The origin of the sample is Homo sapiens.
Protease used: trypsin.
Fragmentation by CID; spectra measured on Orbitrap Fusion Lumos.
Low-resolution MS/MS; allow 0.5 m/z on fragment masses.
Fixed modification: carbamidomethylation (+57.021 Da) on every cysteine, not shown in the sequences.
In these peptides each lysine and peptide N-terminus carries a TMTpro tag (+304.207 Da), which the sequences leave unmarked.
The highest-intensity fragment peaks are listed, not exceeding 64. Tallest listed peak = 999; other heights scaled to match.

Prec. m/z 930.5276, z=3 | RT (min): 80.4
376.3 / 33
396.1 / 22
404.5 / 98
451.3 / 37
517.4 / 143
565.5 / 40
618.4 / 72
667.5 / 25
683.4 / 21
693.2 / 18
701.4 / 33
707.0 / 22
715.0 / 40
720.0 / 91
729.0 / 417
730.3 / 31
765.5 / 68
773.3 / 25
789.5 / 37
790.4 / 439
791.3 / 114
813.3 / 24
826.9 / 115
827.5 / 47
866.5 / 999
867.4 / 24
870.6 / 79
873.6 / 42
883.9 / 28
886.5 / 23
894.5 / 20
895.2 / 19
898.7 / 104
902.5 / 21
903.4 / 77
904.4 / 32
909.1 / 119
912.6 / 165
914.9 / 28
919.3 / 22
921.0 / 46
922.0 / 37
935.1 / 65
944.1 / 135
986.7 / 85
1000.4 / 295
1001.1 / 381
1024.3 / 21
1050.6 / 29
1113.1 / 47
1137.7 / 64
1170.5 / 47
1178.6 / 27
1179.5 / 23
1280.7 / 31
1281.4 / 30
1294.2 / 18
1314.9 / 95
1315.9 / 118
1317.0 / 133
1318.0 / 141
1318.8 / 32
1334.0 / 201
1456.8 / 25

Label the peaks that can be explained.
y1 +K = 451.3 | y2 +N = 565.5 | y4 +PQ = 790.4 | y5 +L = 903.4 | y6 +F = 1050.6 | y7 +S = 1137.7 | y9^2 +PV = 667.5 | y15^2 = 1178.6 | b6 = 1024.3 | b7 +K = 1456.8 | b7^2 = 729.0 | b9^2 +PV = 826.9 | b10^2 +S = 870.6 | b11^2 +F = 944.1 | b12^2 +L = 1000.4 | b14^2 +PQ = 1113.1 | y5-NH3 = 886.5 | b7-H2O^2 = 720.0 | y4 M+1 = 791.3 | y5 M+1 = 904.4

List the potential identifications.
- ESECITKPVSFLPQNK | 99%

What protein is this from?
Small subunit processome component 20 homolog (UTP20, O75691), residues 1754 to 1769.

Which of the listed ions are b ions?
b6, b7, b9, b10, b11, b12 and b14.